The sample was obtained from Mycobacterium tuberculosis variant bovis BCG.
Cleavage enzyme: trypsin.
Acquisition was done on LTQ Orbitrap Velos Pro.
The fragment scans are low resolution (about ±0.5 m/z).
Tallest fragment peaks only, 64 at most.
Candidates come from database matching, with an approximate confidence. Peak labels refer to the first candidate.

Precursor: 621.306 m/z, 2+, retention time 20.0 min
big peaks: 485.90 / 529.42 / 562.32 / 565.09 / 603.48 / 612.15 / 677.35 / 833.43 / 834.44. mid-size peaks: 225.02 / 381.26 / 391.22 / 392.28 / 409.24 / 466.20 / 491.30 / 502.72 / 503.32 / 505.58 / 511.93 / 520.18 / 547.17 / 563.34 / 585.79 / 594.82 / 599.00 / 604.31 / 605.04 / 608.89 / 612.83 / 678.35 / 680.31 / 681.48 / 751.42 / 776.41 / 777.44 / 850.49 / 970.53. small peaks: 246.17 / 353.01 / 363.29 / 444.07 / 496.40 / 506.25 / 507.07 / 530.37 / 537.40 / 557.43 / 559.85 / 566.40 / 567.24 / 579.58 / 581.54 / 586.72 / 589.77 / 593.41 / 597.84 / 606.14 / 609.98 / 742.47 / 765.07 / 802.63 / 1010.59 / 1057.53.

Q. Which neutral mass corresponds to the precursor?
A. The value is 1240.597 Da, the product of (m/z − 1.00728) and 2.

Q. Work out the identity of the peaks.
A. 392.28 -> y3; 491.30 -> y4; 562.32 -> y5; 677.35 -> y6; 776.41 -> y7; 833.43 -> y8; 970.53 -> y9; 485.90 -> y9 2+; 1057.53 -> y10; 529.42 -> y10 2+; 565.09 -> y11 2+; 409.24 -> b4; 466.20 -> b5; 680.31 -> b7; 751.42 -> b8; 850.49 -> b9; 1010.59 -> b10; 391.22 -> b4-H2O; 381.26 -> a4; 612.15 -> precursor-H2O 2+; 563.34 -> y5 isotope; 678.35 -> y6 isotope; 681.48 -> b7 isotope; 777.44 -> y7 isotope; 834.44 -> y8 isotope

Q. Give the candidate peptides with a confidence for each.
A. LASHGVDAVC(cam)GR, high, 99%

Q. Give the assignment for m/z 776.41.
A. The ion observed at m/z 776.41 is y7. It represents the last 7 residues (VDAVCGR), charge 1+.

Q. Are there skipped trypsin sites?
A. No site was missed.

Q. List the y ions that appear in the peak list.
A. y3, y4, y5, y6, y7, y8, y9, y10 and y11.